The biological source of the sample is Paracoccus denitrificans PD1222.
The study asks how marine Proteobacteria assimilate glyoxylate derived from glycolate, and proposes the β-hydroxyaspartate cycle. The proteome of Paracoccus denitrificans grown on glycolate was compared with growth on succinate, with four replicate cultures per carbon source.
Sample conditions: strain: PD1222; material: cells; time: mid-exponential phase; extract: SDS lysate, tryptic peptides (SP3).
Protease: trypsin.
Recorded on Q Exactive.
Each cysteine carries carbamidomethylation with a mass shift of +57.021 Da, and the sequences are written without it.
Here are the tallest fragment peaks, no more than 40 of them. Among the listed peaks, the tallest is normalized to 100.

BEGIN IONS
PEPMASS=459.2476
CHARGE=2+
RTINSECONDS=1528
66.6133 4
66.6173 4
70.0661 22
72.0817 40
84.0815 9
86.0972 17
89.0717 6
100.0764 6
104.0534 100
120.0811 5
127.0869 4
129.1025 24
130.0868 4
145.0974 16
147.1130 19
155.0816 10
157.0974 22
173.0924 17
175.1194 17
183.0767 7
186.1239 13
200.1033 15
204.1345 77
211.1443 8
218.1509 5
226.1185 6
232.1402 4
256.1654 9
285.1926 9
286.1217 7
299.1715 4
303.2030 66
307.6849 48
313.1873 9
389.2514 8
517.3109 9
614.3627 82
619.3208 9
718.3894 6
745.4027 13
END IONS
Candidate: ATMPQTLR
Confidence: high
Lower-ranked matches: none
Mods: none
Formula: C38H68N12O12S
Monoisotopic mass: 916.4800 Da
Error: +0.7 ppm
Share of listed intensity explained: 50%
Bond coverage: 5 of 7
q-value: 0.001
Source protein: Cob(II)yrinic acid a,c-diamide reductase (Pden_2527, A1B520)
Taxon: Paracoccus denitrificans
Neutral mass: 916.481 Da
Matched peaks: 104.0534 immonium M, 614.3627 y5+, 307.6849 y5++, 70.0661 immonium P, 173.0924 b2+, 86.0972 immonium L/I, 175.1194 y1+, 145.0974 a2+, 745.4027 y6+, 155.0816 b2-H2O+, 517.3109 y4+, 389.2514 y3+, 286.1217 b3-H2O+, 226.1185 int(PQ), 299.1715 y5-NH3++